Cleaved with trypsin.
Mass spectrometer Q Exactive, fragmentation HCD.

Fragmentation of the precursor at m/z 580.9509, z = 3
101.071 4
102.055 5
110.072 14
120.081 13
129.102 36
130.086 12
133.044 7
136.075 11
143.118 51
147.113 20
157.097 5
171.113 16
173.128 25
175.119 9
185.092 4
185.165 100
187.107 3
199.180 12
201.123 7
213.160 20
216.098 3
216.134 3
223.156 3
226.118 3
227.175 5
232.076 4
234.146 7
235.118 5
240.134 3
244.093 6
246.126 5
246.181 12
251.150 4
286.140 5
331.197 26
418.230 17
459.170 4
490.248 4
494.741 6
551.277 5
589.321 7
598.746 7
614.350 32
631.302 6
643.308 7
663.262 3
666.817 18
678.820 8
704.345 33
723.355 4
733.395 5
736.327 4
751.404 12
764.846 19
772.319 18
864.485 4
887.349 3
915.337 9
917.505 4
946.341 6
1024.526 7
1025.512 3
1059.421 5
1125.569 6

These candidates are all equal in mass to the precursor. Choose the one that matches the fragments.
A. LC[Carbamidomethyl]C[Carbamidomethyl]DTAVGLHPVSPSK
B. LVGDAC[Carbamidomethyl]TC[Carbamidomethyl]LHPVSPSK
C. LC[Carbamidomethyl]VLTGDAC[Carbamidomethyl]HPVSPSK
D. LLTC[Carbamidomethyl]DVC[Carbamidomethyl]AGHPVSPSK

Option B, LVGDAC[Carbamidomethyl]TC[Carbamidomethyl]LHPVSPSK.

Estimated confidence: 99%
Peak assignments:
110.07 → immonium H
129.10 → y1-18
130.09 → y1-17
133.04 → immonium C(cam)
147.11 → y1
157.10 → y3-18^2+
185.09 → SP internal
185.17 → a2
187.11 → VS internal
213.16 → b2
216.13 → y2-18
223.16 → LH-28 internal
232.08 → AC[Carbamidomethyl] internal
234.15 → y2
235.12 → HP internal
244.09 → GDA internal
251.15 → LH internal
331.20 → y3
418.23 → y4
614.35 → y6
643.31 → y11^2+
678.82 → y12^2+
733.40 → y7-18
736.33 → y13^2+
751.40 → y7
764.85 → y14^2+
864.49 → y8
1024.53 → y9
1125.57 → y10